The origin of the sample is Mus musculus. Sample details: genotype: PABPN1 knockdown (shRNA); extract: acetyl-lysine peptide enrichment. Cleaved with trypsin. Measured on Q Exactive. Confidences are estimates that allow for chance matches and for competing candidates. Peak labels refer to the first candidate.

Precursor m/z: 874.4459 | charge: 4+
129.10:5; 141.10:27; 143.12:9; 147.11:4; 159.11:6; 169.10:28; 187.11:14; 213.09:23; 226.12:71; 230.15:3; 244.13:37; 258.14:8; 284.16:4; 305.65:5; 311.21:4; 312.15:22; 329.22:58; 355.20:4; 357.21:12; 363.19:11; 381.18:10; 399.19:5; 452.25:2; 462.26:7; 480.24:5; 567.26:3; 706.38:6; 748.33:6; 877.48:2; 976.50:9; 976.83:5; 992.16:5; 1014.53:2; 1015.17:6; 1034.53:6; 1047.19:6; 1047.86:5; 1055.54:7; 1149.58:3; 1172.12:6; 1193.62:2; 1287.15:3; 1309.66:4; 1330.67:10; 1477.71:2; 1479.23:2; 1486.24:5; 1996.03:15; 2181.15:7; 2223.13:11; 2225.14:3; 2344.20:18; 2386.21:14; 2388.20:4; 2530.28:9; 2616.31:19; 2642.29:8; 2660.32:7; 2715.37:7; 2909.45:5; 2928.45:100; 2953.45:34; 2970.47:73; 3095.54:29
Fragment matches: y1 +K at 147.11, y3 +SE at 363.19, y4 +V at 462.26, y6 +MI at 706.38, y7 +K(+43.01) at 877.48, y8 +H at 1014.53, y17 at 1996.03, y18 2+ +N at 1055.54, y20 +YL at 2386.21, y20 2+ at 1193.62, y25 at 2970.47, b2 +VS at 187.11, b3 +G at 244.13, b4 +L at 357.21, b24 2+ at 1309.66, y1-H2O at 129.10, y2-H2O at 258.14, y22-NH3 at 2642.29, y25-NH3 at 2953.45, b2-H2O at 169.10, b3-H2O at 226.12, a2 at 159.11, a4 at 329.22, int(PD) at 213.09, int(PDV) at 312.15, int(SGLP) at 355.20, int(PAPD) at 381.18, int(PDVS) at 399.19, int(PAPDV) at 480.24, int(PDVSWY) at 748.33
Assignment: VSGLPAPDVSWYLNGRPVQSDELHK(+43.01)MIVSEK
Assignment confidence: 0.40